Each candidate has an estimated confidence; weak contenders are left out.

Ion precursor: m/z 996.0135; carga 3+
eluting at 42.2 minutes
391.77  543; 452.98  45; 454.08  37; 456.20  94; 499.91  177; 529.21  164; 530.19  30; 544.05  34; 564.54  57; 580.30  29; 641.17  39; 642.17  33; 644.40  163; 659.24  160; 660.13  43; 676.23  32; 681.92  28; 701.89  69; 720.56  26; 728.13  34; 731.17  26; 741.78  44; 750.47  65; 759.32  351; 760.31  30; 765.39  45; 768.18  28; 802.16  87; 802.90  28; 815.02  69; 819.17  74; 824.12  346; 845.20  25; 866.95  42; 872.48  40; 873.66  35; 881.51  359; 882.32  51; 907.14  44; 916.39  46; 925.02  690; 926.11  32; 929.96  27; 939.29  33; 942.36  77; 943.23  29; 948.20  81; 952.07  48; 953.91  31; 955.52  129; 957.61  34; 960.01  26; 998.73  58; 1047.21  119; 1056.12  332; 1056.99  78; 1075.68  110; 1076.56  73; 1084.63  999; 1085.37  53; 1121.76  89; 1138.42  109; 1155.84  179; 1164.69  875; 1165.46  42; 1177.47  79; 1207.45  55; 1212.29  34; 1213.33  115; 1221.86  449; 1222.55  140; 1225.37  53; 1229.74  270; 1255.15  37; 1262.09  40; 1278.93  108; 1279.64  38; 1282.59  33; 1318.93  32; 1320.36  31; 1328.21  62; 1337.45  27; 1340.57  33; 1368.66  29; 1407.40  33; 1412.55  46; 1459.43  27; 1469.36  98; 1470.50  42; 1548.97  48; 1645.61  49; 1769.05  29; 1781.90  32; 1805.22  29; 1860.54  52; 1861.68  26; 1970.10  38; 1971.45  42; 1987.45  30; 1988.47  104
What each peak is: y(4) (529.21) | y(6)^2 +PR (391.77) | y(7)^2 +E (456.20) | y(8)^2 +S (499.91) | y(10)^2 +C(cam)E (644.40) | y(11)^2 +D (701.89) | y(12)^2 +D (759.32) | y(13)^2 +E (824.12) | y(14)^2 +D (881.51) | y(15)^2 +S (925.02) | y(17)^2 +DF (1056.12) | y(18)^2 +G (1084.63) | y(19)^2 +C(cam) (1164.69) | y(20)^2 +D (1221.86) | y(21)^2 +N (1278.93) | b(5) (544.05) | b(6) +D (659.24) | b(7) +C(cam) (819.17) | b(10) +GDF (1138.42) | b(11) +S (1225.37) | b(13) +DE (1469.36) | b(17) (1988.47) | b(21)^2 (1229.74) | y(6)-NH3 (765.39) | b(6)-H2O (641.17) | b(7)-NH3 (802.16) | b(17)-NH3 (1971.45) | y(17)-H2O^2 or y(17)-NH3^2 (1047.21) | y(18)-H2O^2 or y(18)-NH3^2 (1075.68) | y(19)-NH3^2 or y(19)-H2O^2 (1155.84) | y(20)-NH3^2 or y(20)-H2O^2 (1213.33) | y(4) M+1 (530.19) | b(6) M+1 (660.13) | b(13) M+1 (1470.50)
Interpretation: C(pyrocam)NGDNDC(cam)GDFSDEDDC(cam)ESEPRPPC(cam)R
P(correct): 0.70
Also possible: n/a

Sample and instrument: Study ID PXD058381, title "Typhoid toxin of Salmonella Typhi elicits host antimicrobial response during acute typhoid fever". Sample from Homo sapiens. For digestion, trypsin was used. The spectra come from LTQ Orbitrap Elite, and fragmentation was by CID. Fragment tolerance: 0.5 m/z.